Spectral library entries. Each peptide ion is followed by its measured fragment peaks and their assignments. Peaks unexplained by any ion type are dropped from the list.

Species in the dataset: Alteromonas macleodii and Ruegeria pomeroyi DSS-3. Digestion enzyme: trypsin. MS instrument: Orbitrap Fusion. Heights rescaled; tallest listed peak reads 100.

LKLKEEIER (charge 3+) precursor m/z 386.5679
916.51:27.0% "y(7)";803.43:54.5% "y(6)";675.33:100.0% "y(5)";658.31:4.7% "y(5)-NH3";
657.32:13.0% "y(5)-H2O";546.29:35.2% "y(4)";528.28:13.9% "y(4)-H2O";522.81:39.6% "y(8)^2";
514.30:8.6% "y(8)-NH3^2";500.27:4.9% "int. LKEE";458.76:22.2% "y(7)^2";417.25:28.9% "y(3)";
402.22:33.5% "y(6)^2";393.70:12.7% "y(6)-NH3^2";371.23:7.8% "b(6)^2";304.16:21.4% "y(2)";
287.13:7.0% "y(2)-NH3";259.09:4.9% "int. EE";243.13:5.1% "int. EI";242.19:23.6% "b(2)";
225.16:8.7% "b(2)-NH3";224.18:7.2% "b(2)-H2O";215.14:7.8% "int. EI-CO";175.12:51.2% "y(1)";
158.09:8.8% "y(1)-NH3"
Chance of being right: 0.99

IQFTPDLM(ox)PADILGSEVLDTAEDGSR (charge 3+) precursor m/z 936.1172
1448.68:23.7% "y(14)";1358.67:22.8% "b(12)";1335.60:67.4% "y(13)";1317.59:9.0% "y(13)-H2O";
1278.58:32.5% "y(12)";1245.58:26.0% "b(11)";1191.55:8.1% "y(11)";1062.51:46.8% "y(10)";
963.44:100.0% "y(9)";962.47:38.0% "b(8)";944.45:26.1% "b(8)-H2O";850.35:84.0% "y(8)";
832.35:9.8% "y(8)-H2O";815.43:23.5% "b(7)";797.42:23.4% "b(7)-H2O";735.33:64.6% "y(7)";
634.28:32.3% "y(6)";563.24:24.0% "y(5)";490.27:28.0% "b(4)";473.21:29.1% "int. PDLM(ox)";
472.25:8.7% "b(4)-H2O";434.20:20.7% "y(4)";397.21:9.1% "int. PADI";389.22:16.0% "b(3)";
330.17:87.5% "int. LDT";326.17:26.6% "int. PDL";319.17:84.1% "y(3)";284.12:86.7% "int. PAD";
242.15:67.7% "b(2)";229.12:11.8% "int. DL";225.12:8.9% "b(2)-NH3";217.08:7.6% "int. SE";
201.12:11.4% "int. DL-CO";175.12:34.8% "y(1)";171.11:8.5% "int. LG";169.10:11.0% "int. PA"
Chance of being right: 0.99

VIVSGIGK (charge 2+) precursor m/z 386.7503
673.42:12.2% "y(7)";560.34:71.4% "y(6)";542.33:7.4% "y(6)-H2O";461.27:36.3% "y(5)";
374.24:17.2% "y(4)";357.21:6.2% "y(4)-NH3";317.22:10.1% "y(3)";315.17:5.4% "int. SGIG";
244.13:16.9% "int. VSG";226.12:19.2% "int. VSG-H2O";213.16:28.7% "b(2)";204.13:47.6% "y(2)";
187.11:6.5% "y(2)-NH3";186.12:11.1% "y(2)-H2O";185.16:100.0% "a(2)";171.11:8.1% "int. GI"
Chance of being right: 0.99